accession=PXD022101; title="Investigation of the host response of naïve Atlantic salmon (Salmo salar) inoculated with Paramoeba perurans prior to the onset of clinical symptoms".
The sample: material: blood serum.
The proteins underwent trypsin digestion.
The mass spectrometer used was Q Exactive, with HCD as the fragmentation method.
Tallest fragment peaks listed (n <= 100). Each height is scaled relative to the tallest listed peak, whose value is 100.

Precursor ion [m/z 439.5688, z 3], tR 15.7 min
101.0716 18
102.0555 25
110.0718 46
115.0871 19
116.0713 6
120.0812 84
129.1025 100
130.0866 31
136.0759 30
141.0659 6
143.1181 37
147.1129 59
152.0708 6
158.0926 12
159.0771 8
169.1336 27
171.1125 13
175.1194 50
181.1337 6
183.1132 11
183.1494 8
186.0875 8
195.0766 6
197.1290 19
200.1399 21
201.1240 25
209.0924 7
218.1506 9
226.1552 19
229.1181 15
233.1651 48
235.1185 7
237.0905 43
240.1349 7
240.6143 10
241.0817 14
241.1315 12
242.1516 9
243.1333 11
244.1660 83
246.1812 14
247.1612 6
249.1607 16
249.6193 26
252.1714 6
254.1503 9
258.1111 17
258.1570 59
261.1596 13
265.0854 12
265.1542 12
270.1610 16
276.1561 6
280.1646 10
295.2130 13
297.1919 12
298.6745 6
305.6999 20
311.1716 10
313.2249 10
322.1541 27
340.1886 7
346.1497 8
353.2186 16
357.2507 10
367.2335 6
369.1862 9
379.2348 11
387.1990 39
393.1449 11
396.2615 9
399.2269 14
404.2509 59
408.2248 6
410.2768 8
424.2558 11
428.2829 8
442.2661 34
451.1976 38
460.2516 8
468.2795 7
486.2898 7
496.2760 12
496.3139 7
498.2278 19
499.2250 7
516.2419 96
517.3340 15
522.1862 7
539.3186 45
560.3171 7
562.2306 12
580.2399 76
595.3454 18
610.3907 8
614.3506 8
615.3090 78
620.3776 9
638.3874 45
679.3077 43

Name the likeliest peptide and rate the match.
#1 AKIEPVVEEM[+15.9949]R (99%)

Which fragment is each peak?
- y1, 175.12
- y2, 322.15
- y3, 451.20
- y4, 580.24
- y5, 679.31
- b2, 200.14
- b3, 313.22
- b4, 442.27
- b5, 539.32
- b5 2+, 270.16
- b6, 638.39
- y1-NH3, 158.09
- y2-CH4SO, 258.16
- y3-CH4SO, 387.20
- y4-CH4SO, 516.24
- y4-H2O, 562.23
- y5-CH4SO, 615.31
- b2-NH3, 183.11
- b3-H2O, 295.21
- b4-H2O, 424.26
- b5-H2O 2+, 261.16
- b6-H2O, 620.38
- a6, 610.39
- internal IEP, 340.19
- internal KIEP, 468.28
- immonium E, 102.06

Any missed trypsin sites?
Number missed: 1, directly after K2.

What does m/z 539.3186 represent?
The ion observed at m/z 539.3186 is b5. It represents the first 5 residues (AKIEP), charge 1+.

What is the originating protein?
Apolipoprotein A-I isoform X1 (LOC100136573, A0A1S3NQ06), residues 159 to 169 (shared; other genes: 1).

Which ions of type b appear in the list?
b2, b3, b4, b5 and b6.